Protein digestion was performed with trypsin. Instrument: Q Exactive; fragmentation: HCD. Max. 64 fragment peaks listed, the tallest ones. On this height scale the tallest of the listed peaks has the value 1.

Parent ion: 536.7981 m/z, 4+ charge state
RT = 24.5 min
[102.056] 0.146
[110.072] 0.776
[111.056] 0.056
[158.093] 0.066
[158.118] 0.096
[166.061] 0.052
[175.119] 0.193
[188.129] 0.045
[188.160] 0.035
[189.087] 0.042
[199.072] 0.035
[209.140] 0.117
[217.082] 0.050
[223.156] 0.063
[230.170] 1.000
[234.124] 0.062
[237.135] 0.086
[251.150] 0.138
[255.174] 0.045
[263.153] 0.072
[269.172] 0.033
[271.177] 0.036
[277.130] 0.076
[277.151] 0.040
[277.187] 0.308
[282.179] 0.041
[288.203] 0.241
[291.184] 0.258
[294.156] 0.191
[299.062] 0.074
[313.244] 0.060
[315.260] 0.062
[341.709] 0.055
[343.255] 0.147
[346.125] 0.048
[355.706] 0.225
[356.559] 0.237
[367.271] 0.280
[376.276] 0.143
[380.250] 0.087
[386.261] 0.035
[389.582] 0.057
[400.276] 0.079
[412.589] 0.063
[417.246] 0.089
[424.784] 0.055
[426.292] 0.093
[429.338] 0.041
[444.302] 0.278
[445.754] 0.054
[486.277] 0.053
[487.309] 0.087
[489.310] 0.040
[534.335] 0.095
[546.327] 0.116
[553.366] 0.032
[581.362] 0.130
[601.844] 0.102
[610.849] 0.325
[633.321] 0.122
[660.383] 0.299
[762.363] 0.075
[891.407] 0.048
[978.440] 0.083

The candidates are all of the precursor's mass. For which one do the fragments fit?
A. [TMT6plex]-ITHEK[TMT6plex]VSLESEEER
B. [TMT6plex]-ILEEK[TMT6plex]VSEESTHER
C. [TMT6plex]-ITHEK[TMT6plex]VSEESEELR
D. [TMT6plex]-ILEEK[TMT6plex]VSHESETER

Choose C, [TMT6plex]-ITHEK[TMT6plex]VSEESEELR. Totals of matched b and y ions: 11 for A, 2 for B, 15 for C and 2 for D.

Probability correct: 99%
Assignments: tag ion at 230.170 | immonium H at 110.072 | b2 at 444.302 | b3++ at 291.184 | y2 at 288.203 | b5+++ at 356.559 | b4++ at 355.706 | y1 at 175.119 | b1 at 343.255 | immonium E at 102.056 | b3 at 581.362 | y5 at 633.321 | b5++ at 534.335 | b2-H2O at 426.292 | y3 at 417.246 | int. EK[TMT6plex] at 487.309 | y8 at 978.440 | y6 at 762.363 | y1-NH3 at 158.093 | a1 at 315.260 | b6+++ at 389.582 | int. SE at 217.082 | int. SEE at 346.125 | y7 at 891.407 | int. SE-CO at 189.087 | b3-H2O++ at 282.179 | y2-NH3 at 271.177 | int. SE-H2O at 199.072 | a3 at 553.366